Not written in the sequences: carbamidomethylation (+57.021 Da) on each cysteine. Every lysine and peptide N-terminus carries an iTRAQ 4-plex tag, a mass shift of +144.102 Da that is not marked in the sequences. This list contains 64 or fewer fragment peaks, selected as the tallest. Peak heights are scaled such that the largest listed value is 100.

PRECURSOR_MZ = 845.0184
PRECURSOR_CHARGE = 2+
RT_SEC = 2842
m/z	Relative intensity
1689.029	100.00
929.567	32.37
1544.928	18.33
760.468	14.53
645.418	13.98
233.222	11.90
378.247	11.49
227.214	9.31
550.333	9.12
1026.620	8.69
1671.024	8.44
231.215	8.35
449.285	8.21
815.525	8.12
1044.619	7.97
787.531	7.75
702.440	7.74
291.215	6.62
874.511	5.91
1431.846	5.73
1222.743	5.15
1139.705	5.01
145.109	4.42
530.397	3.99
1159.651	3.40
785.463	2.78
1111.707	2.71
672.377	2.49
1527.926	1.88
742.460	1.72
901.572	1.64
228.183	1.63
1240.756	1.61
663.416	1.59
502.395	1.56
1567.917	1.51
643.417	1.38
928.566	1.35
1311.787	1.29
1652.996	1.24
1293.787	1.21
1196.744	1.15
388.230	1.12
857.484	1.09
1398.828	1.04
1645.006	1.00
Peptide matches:
1) LKDGINPLTASK: 99%
Modified residues: only the fixed ones
Formula: C67[13C]9H133N18[15N]3O21
Monoisotopic mass: 1688.0198 Da
Precursor error: +1.5 ppm
Matched intensity: 79%
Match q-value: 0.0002
Species: Neisseria gonorrhoeae
Residues whose order the peaks leave open: none
Identified fragments: tag ion 145.109; y1 291.215; y2 378.247; KD internal 388.230; y3 449.285; a2 502.395; y4 550.333; b3 645.418; y5 663.416; b4 702.440; y6-H2O 742.460; y6 760.468; a5 787.531; b5 815.525; y7-NH3 857.484; y7 874.511; a6 901.572; b6 929.567; b7 1026.620; y9 1044.619; a8 1111.707; b8 1139.705; y10 1159.651; b9-H2O 1222.743; b9 1240.756; b10-H2O 1293.787; b10 1311.787; b11 1398.828; y11 1431.846; parent 1689.029

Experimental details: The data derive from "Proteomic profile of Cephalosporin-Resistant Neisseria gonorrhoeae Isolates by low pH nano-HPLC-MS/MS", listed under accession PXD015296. Sampled organism(s): Neisseria gonorrhoeae. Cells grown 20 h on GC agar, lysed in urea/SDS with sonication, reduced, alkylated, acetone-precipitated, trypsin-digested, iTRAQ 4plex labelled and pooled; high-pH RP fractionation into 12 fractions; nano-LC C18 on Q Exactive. Experimental condition: material: cells; medium: GC agar; time: 20 h growth; extract: whole-cell lysate, tryptic peptides; itraq channels: reference strain ATCC 49226 (114) and three cephalosporin-resistant clinical isolates (115, 116, 117). Proteolysis was carried out with trypsin. Spectrometer: Q Exactive.